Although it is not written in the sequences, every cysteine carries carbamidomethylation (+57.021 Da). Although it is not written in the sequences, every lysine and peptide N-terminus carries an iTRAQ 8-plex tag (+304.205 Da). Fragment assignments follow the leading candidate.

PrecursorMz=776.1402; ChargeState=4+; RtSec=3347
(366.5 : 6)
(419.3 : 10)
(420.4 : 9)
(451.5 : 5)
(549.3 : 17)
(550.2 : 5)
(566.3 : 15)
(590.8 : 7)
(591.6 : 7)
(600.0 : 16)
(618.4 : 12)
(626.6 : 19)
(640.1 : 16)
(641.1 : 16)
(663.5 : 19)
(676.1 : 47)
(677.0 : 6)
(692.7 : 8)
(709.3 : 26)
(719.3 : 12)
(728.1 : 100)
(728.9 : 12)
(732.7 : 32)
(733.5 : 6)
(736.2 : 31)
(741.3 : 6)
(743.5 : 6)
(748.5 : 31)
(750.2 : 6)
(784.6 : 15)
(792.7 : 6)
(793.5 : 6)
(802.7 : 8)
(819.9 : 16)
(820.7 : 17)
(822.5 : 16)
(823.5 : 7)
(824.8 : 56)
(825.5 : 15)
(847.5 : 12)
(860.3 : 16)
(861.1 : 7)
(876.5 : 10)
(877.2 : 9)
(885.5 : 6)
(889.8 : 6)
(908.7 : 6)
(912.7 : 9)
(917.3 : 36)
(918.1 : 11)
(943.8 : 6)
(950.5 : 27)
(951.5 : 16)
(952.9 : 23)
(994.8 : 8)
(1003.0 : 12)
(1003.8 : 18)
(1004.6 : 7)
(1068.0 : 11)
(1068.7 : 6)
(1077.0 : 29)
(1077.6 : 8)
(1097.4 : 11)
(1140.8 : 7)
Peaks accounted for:
847.5 → y9
676.1 → y13++
824.8 → y16++
860.3 → y17++
917.3 → y18++
952.9 → y19++
1003.0 → y20++
1077.0 → y21++
1140.8 → y22++
549.3 → b2
709.3 → b3
822.5 → b4
950.5 → b5
1097.4 → b6
728.1 → b10++
876.5 → b13++
732.7 → y14++ or y8
550.2 → b2 isotope
823.5 → b4 isotope
951.5 → b5 isotope
Match: DECLQFTANALALAM(+15.99)ERDGSSGGVIR
Posterior probability: 99%
PTMs: oxidation on M15
Chemical formula: C122[13C]7H213N38[15N]O45S2
Calculated monoisotopic mass: 3100.5224 Da
Precursor mass error: +3.0 ppm
Matched intensity: 51%
Observed mass: 3100.532 Da

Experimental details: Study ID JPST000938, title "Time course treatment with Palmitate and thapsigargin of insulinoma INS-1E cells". Taxonomy: Rattus rattus. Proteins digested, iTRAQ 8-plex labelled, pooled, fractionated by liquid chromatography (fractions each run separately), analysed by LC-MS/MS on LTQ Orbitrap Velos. Sample details: material: INS-1E insulinoma cells; strain: INS-1E. Digested with trypsin. The peptide ions were fragmented by CID; the mass spectrometer was LTQ Orbitrap Velos. Fragment m/z values are accurate only to about 0.5.